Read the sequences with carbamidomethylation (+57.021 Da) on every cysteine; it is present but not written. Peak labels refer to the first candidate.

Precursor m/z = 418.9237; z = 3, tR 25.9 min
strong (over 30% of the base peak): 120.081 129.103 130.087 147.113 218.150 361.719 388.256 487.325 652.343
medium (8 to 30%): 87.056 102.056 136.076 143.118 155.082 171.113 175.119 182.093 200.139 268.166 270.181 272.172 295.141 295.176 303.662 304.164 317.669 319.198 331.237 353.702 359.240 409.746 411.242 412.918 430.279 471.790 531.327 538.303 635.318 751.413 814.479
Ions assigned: y1 (147.113), y2 (218.150), y3 (331.237), y4 (388.256), y5 (487.325), y8 (814.479), y9++ (471.790), y1-H2O (129.103), y1-NH3 (130.087), y2-H2O (200.139), b2-H2O (182.093), b3-H2O (295.176), b5-NH3 (538.303), b6-NH3 (652.343), b7-NH3 (751.413), precursor-H2O+++ (412.918), internal-GL-CO (143.118), internal-GL (171.113), internal-VGL (270.181), imm N (87.056)
Shortlist: {"QALKNNVVGLAK": "confident, 99%"}
Molecular formula: C55H99N17O16
Precursor error: +2.9 ppm
Backbone bonds with an ion: 7 of 11
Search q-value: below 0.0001
Precursor neutral mass: 1253.749 Da

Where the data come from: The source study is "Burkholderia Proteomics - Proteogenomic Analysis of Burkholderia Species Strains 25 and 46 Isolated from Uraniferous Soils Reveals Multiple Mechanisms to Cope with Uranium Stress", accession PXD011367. The sample was prepared from Burkholderia sp. H5.7(2011). Sample conditions: strain: SRS-46; genome: SAMN08567954; material: cells; treatment: untreated (no uranium); dose: 0 µM uranium; time: 1 day; medium: 4 M medium with 0.04% yeast extract. The protease used was trypsin. The measurements were made on Q Exactive.